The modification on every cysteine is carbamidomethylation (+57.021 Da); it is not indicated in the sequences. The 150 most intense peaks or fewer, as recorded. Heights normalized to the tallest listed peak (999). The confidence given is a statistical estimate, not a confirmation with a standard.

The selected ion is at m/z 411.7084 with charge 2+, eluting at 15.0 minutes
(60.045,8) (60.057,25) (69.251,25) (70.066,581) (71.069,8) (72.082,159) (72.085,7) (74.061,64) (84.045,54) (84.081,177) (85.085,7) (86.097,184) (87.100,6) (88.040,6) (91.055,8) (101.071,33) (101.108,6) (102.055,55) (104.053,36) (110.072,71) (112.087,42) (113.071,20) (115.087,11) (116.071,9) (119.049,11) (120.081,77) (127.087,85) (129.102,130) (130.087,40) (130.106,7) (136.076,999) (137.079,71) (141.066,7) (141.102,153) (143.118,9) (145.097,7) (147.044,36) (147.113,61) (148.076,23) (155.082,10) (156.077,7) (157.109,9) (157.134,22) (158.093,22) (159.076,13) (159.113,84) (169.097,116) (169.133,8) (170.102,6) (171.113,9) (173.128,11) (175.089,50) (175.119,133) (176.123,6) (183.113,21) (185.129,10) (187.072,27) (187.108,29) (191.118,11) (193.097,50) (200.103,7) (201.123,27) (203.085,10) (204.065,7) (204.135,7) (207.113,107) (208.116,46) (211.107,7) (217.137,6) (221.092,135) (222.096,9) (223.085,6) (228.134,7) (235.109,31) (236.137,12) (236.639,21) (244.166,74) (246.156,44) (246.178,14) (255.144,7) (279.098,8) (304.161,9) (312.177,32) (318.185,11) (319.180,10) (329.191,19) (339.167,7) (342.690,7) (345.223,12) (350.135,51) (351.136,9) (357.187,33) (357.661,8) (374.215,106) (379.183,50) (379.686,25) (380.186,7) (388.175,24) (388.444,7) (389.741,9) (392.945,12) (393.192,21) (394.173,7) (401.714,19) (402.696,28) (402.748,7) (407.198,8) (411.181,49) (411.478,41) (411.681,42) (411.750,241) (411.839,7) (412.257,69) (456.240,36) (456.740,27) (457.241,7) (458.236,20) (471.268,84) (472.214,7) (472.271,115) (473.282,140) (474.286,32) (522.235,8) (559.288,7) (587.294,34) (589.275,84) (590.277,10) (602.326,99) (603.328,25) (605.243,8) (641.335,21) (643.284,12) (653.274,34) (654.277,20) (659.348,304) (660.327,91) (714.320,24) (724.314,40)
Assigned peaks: [(72.082, "Imm-V"), (84.045, "Imm-E-H2O"), (101.071, "Imm-Q"), (102.055, "Imm-E"), (112.087, "Imm-R-NH3"), (136.076, "Imm-Y"), (137.079, "Imm-Y iso1"), (157.109, "y1-H2O+"), (158.093, "y1-NH3+"), (159.076, "internal-GE-CO"), (175.119, "y1+"), (176.123, "y1+ iso1"), (187.072, "internal-GE"), (193.097, "a2+"), (200.103, "internal-QA"), (221.092, "b2+"), (222.096, "b2+ iso1"), (228.134, "internal-VQ"), (246.156, "y2+"), (350.135, "b3+"), (351.136, "b3+ iso1"), (357.187, "y3-NH3+"), (374.215, "y3+"), (473.282, "y4+"), (474.286, "y4+ iso1"), (602.326, "y5+"), (603.328, "y5+ iso1"), (641.335, "y6-H2O+"), (659.348, "y6+")]
Interpretation: YGEVQAR (99%)
Modifications: none
Theoretical neutral mass: 821.4032 Da
Intensity explained: 39%
Cleavages seen: 6 of 6
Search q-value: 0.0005
Stretches of unproven order: none

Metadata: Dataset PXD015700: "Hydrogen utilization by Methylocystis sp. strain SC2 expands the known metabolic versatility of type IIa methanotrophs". Source species: Methylocystis hydrogenophila. Conditions of this sample: strain: SC2; material: cells. Enzyme used for proteolysis: trypsin. Data acquired on Q Exactive.